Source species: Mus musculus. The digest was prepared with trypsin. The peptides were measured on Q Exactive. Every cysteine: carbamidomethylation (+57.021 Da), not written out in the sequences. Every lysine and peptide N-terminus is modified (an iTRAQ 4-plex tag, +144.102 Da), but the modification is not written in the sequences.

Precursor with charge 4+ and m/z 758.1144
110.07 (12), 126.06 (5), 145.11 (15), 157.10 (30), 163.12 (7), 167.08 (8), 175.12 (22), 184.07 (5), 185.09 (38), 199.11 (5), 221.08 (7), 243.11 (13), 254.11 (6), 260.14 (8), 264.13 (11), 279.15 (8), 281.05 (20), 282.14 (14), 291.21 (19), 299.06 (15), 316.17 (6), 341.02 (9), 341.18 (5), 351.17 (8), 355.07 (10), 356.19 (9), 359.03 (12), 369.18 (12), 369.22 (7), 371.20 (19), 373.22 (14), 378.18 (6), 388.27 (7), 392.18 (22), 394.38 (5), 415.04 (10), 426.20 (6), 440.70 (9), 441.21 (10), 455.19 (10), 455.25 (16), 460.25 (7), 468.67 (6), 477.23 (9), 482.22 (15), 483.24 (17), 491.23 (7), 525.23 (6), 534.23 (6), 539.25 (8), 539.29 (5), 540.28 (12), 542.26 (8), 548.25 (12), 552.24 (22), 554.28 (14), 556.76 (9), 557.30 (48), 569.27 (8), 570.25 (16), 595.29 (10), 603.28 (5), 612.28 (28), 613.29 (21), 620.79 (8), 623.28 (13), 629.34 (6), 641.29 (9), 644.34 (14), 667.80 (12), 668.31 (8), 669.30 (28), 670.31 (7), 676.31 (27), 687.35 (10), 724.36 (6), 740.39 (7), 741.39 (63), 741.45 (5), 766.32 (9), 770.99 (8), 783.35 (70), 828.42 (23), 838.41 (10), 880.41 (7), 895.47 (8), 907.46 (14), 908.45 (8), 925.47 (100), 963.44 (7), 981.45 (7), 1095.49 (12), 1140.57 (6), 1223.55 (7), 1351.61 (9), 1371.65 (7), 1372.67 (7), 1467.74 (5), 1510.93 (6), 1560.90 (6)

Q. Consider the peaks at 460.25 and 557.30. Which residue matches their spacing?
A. Difference 97.05, in line with proline (P) (residue mass 97.05).

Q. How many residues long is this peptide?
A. 29 residues in total.

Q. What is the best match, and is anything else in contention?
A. SNHADNPTNQQLPPSSGGSAPSPSPSPTR
Confidence: 99%
Not ruled out: nothing close

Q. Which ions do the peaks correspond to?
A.
m/z 110.07: immonium H
m/z 145.11: tag ion
m/z 157.10: internal-PS-CO
m/z 167.08: internal-PS-H2O
m/z 175.12: y1
m/z 185.09: internal-PS
m/z 199.11: internal-PT
m/z 243.11: internal-NQ
m/z 264.13: internal-PPS-H2O
m/z 279.15: y5 2+
m/z 282.14: internal-PPS
m/z 356.19: y3-NH3
m/z 369.18: internal-PPSS
m/z 371.20: y7 2+
m/z 373.22: y3
m/z 392.18: b6 2+
m/z 426.20: internal-PPSSG
m/z 440.70: b7 2+
m/z 441.21: internal-PTNQ
m/z 455.25: a3
m/z 460.25: y4
m/z 482.22: b8-H2O 2+
m/z 483.24: b3
m/z 491.23: b8 2+
m/z 539.25: b9-H2O 2+
m/z 539.29: y5-H2O
m/z 540.28: y5-NH3
m/z 548.25: b9 2+
m/z 554.28: b4
m/z 557.30: y5
m/z 569.27: internal-PTNQQ
m/z 603.28: b10-H2O 2+
m/z 612.28: b10 2+
m/z 644.34: y6
m/z 667.80: b11-NH3 2+
m/z 676.31: b11 2+
m/z 724.36: y7-NH3
m/z 741.39: y7
m/z 766.32: b6-NH3
m/z 783.35: b6
m/z 828.42: y8
m/z 880.41: b7
m/z 907.46: y9-H2O
m/z 908.45: y9-NH3
m/z 925.47: y9
m/z 963.44: b8-H2O
m/z 981.45: b8
m/z 1095.49: b9
m/z 1140.57: y12
m/z 1223.55: b10
m/z 1351.61: b11
m/z 1371.65: y15

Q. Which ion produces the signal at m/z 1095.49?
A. Identity of m/z 1095.49: b9 - the first 9 residues (SNHADNPTN), charge 1+.

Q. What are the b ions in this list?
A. b3, b4, b6, b7, b8, b9, b10 and b11.

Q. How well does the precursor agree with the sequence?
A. Theoretical m/z = 758.1162, thus error = -2.4 ppm.

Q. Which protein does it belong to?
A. Alpha-N-acetylgalactosaminide alpha-2,6-sialyltransferase 2 (St6galnac2, C0J8I2), residues 21 to 49.